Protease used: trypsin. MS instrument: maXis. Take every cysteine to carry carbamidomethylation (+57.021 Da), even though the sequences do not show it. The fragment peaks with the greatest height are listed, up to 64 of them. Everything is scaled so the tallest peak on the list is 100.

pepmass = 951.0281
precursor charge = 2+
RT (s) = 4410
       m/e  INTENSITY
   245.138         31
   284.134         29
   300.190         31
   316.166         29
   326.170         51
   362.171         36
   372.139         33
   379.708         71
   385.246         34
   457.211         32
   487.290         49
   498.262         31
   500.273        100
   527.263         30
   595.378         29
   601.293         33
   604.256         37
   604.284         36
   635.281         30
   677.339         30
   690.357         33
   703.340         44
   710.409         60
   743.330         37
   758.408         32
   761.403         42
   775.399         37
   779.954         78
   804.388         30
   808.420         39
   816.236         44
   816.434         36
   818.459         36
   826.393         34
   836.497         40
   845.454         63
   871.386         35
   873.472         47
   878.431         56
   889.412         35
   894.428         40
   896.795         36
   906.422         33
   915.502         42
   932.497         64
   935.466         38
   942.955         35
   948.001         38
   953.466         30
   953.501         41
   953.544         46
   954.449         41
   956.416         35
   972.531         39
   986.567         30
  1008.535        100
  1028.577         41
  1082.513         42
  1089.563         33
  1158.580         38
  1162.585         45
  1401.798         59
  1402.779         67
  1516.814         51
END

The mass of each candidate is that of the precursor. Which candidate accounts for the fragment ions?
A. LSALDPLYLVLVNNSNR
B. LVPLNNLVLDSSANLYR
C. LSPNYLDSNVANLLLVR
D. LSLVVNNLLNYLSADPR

LSALDPLYLVLVNNSNR (A).

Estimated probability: 99%
Interpreted peaks: int. LDP at 326.17; b4 at 385.25; int. PLYL at 487.29; b5 at 500.27; y5 at 604.28; b7 at 710.41; y7 at 816.43; b8 at 873.47; y8 at 915.50; b9 at 986.57; y9 at 1028.58; y12 at 1401.80; y13 at 1516.81